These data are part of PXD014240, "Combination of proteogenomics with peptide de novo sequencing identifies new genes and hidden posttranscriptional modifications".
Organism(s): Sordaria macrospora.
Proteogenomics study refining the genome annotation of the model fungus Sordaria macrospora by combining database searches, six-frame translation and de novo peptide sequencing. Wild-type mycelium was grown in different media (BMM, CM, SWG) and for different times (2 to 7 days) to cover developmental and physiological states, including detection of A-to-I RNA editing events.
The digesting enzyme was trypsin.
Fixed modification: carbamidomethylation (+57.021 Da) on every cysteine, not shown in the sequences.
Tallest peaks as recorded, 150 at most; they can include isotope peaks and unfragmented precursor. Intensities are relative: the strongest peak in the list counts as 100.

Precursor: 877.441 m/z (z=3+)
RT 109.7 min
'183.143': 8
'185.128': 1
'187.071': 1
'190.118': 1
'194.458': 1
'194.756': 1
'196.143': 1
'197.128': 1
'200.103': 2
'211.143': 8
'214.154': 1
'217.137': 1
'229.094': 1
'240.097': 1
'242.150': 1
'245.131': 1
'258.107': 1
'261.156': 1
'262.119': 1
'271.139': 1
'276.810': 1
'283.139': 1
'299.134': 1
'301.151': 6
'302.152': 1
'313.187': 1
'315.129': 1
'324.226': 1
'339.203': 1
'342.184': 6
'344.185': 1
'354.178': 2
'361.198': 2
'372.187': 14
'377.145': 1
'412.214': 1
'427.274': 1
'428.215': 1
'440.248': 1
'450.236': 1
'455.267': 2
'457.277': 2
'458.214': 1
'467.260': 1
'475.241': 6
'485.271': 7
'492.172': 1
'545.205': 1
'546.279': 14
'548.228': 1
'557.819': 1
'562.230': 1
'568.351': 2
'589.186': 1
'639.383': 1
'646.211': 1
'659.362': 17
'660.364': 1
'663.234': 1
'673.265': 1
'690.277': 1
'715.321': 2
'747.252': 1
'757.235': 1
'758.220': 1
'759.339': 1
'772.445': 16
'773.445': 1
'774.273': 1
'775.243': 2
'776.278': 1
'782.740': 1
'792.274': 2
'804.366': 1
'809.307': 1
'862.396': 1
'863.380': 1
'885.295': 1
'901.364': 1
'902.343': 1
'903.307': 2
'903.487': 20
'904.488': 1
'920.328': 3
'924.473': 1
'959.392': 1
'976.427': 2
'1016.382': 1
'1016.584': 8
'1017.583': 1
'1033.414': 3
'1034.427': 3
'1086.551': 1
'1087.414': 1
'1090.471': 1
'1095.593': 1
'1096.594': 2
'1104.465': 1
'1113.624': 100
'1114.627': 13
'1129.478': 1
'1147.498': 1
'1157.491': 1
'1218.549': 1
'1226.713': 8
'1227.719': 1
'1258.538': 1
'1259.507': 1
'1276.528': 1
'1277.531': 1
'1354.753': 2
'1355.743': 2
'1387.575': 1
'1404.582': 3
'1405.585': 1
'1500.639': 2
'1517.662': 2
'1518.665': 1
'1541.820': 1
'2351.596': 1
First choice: TAQAIN(deam)DFNNGEQLPLMILANWR
How sure: medium
Other contenders: TAQAINDFN(deam)NGEQLPLMILANWR, very low; TAQAINDFNN(deam)GEQLPLMILANWR, very low
The site of the modification is ambiguous.
From protein: Biotin carboxylase (SMACR_09567, A0A8S8ZG96) | Position in protein: 1955-1977 | Protein's organism: Sordaria macrospora
Fragment ions, taking the likeliest candidate: int. AI 185.128; int. GE 187.071; int. AQ 200.103; int. LP 211.143; int. QL-CO 214.154; int. LM-CO 217.137; int. NN 229.094; int. EQ-H2O 240.097; int. QL 242.150; int. LM 245.131; int. EQ 258.107; int. FN 262.119; int. AQA 271.139; b3-H2O 283.139; b3 301.151; b3 isotope 302.152; int. QAI 313.187; int. GEQ 315.129; int. LPL 324.226; int. QLP 339.203; int. PLM 342.184; b4-H2O 354.178; y2 361.198; b4 372.187; int. DFN 377.145; int. QAIN(deam) 428.215; int. LPLM 455.267; a5 457.277; y3-NH3 458.214; b5-H2O 467.260; y3 475.241; b5 485.271; int. N(deam)DFN 492.172; y4 546.279; int. PLMIL 568.351; y5 659.362; y5 isotope 660.364; b7 715.321; y6 772.445; y6 isotope 773.445; b8 862.396; y7 903.487; y7 isotope 904.488; b9 976.427; b10 1090.471; y9-NH3 1096.594; y9 1113.624; y9 isotope 1114.627; b11-H2O 1129.478; b11 1147.498; y10 1226.713; y10 isotope 1227.719; b12-H2O 1258.538; b12-NH3 1259.507; b12 1276.528; b12 isotope 1277.531; y11 1354.753; b13-NH3 1387.575